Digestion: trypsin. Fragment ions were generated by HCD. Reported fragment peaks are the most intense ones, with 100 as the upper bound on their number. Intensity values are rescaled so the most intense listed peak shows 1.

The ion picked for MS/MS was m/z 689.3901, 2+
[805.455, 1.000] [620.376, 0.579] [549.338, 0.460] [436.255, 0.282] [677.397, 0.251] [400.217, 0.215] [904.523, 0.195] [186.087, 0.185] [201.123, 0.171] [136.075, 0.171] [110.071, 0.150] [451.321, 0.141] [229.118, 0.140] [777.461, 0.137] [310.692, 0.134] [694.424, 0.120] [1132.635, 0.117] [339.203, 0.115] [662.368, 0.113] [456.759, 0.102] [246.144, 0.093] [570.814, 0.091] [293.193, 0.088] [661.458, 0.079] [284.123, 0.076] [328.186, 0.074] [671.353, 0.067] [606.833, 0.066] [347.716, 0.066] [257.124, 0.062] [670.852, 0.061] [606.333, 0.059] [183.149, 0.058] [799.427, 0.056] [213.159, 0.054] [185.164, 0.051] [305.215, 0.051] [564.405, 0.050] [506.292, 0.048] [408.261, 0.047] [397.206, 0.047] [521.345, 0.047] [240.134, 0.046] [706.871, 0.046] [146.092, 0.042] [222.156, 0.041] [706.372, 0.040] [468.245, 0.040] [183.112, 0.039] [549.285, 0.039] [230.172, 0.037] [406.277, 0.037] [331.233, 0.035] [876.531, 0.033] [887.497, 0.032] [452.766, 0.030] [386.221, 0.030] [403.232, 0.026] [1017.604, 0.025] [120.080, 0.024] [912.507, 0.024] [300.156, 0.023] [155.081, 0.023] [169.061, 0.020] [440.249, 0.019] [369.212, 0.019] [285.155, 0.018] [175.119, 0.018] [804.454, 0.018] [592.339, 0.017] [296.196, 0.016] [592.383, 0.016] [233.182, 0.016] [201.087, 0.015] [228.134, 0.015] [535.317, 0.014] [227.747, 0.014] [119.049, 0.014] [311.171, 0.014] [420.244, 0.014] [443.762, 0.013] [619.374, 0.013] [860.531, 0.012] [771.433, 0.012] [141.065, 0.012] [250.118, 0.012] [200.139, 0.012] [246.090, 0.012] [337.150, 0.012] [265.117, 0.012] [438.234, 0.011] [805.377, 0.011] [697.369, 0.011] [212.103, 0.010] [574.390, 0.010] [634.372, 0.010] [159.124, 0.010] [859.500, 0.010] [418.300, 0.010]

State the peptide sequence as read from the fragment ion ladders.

Precursor neutral mass is 1376.766 Da (m/z 689.3901, charge state 2+).

Series: b; read from: N-terminus; start: a proton (1.007):
b1 436.255: +435.248 = M with the terminal +304.21
b2 549.338: +113.083 = L/I
b3 620.376: +71.038 = A
b4 677.397: +57.021 = G
b5 805.455: +128.058 = Q
b6 904.523: +99.068 = V
b7 1017.604: +113.081 = L/I
b8 1132.635: +115.031 = D
Between the last b ion and the whole peptide (MH+ - H2O): 227.13 = possibly A + R, or L/I + N, or Q + V

Partial sequence: [TMTpro]-MLAGQVLD[227.13 Da]. Each L may be isoleucine.

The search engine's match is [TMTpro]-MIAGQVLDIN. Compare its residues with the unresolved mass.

227.13 = IN (calculated 227.127)
Whole peptide: calculated 1376.766 Da, measured 1376.766.

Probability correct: 99%
Peak assignments: [(185.164, "internal VL-28"), (186.087, "internal GQ"), (213.159, "internal VL"), (228.134, "y2-18"), (229.118, "y2-17"), (246.144, "y2"), (257.124, "internal AGQ"), (285.155, "internal GQV"), (305.215, "whole tag"), (328.186, "internal VLD"), (408.261, "a1"), (436.255, "b1"), (521.345, "a2"), (549.338, "b2"), (592.383, "a3"), (620.376, "b3"), (677.397, "b4"), (777.461, "a5"), (805.455, "b5"), (876.531, "a6"), (887.497, "b6-17"), (904.523, "b6"), (1017.604, "b7"), (1132.635, "b8")]